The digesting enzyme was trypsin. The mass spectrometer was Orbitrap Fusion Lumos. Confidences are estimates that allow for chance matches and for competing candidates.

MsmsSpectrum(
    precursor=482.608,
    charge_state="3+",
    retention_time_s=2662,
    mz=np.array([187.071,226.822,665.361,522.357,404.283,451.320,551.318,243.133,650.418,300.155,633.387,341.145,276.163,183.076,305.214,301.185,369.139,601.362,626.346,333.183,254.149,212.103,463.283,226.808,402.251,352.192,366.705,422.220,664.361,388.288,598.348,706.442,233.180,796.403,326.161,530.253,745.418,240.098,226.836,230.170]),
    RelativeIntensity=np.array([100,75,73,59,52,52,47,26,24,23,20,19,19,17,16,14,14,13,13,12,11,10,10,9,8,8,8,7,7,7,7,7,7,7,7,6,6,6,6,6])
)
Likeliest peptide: (tmtpro)-VM(ox)NMQAK(tmtpro) (99%)
Modified residues: a TMTpro tag on the N-terminus, oxidation on M2 and a TMTpro tag on K7
Calculated monoisotopic mass: 1444.8027 Da
Backbone bonds with an ion: 6 of 6
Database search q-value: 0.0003
Precursor neutral mass: 1444.802 Da
Residues the ladder does not order: none
Matched peaks: 451.320: y1, 522.357: y2, 650.418: y3, 404.283: b1, 551.318: b2, 665.361: b3, 796.403: b4, 633.387: y3-NH3, 601.362: b3-CH4SO, 305.214: intact tag